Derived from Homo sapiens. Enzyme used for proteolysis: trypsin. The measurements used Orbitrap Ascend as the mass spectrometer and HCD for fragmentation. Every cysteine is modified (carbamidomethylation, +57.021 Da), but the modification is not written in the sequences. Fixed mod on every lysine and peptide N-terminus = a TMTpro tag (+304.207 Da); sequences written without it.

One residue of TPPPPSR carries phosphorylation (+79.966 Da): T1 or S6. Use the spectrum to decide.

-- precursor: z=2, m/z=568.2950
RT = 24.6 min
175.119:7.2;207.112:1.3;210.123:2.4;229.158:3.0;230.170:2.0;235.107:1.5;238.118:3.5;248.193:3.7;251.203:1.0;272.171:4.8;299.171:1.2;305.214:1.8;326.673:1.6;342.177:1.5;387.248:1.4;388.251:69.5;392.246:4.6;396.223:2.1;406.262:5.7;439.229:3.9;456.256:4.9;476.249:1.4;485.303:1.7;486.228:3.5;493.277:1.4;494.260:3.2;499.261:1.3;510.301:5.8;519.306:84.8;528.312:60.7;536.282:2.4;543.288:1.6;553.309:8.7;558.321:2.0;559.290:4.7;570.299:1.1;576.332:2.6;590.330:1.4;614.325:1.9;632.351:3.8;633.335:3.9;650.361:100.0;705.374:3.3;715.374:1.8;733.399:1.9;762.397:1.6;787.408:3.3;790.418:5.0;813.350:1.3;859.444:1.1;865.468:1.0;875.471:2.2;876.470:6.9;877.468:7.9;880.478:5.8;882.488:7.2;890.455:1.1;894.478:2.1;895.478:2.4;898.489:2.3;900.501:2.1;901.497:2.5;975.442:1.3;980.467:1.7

Supporting ion data: y4 at 456.256, y5 at 553.309 and y6 at 650.361. Fit: T1, not S6. With the modification at T1, the peptide reads T(+79.97)PPPPSR.

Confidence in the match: fairly confident, 95%
Peak identities: 175.119 (y1), 305.214 (whole tag), 342.177 (y3-17), 439.229 (y4-17), 456.256 (y4), 476.249 (internal-PPPPS), 485.303 (b2-98), 486.228 (b1), 519.306 (parent-98^2+), 536.282 (y5-17), 553.309 (y5), 559.290 (parent-18^2+), 632.351 (y6-18), 633.335 (y6-17), 650.361 (y6)